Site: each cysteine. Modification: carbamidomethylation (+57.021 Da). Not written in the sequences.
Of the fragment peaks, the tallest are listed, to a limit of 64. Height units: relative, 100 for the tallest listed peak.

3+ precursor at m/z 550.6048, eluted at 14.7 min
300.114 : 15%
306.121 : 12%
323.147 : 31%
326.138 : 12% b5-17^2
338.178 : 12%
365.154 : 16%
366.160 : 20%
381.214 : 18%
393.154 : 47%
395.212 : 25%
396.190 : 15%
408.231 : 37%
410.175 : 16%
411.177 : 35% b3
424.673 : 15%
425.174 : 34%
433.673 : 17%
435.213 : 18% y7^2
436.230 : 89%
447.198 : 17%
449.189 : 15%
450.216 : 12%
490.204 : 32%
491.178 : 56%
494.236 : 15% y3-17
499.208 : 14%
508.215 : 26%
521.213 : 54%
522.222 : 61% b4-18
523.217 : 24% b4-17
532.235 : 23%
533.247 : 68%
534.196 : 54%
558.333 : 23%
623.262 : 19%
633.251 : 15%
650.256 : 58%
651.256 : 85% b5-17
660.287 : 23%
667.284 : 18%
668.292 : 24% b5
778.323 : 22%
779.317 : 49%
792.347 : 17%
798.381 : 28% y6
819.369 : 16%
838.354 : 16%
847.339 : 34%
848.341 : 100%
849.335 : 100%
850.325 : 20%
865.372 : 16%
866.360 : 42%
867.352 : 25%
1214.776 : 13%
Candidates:
1) DR(+10)EEQLAASECR(+10)R(+10) (70%)
2) PFGDSRMYSITFTK (10%)
3) anything else (20%)
Observed mass: 1648.793 Da

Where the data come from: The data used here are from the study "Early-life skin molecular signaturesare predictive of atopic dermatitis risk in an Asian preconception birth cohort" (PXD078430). Biological source: Homo sapiens. Conditions of this sample: material: skin tape strip (antecubital fossa); time: week 1. Enzyme used for proteolysis: trypsin. The instrument was Orbitrap Eclipse, and the fragmentation method was HCD.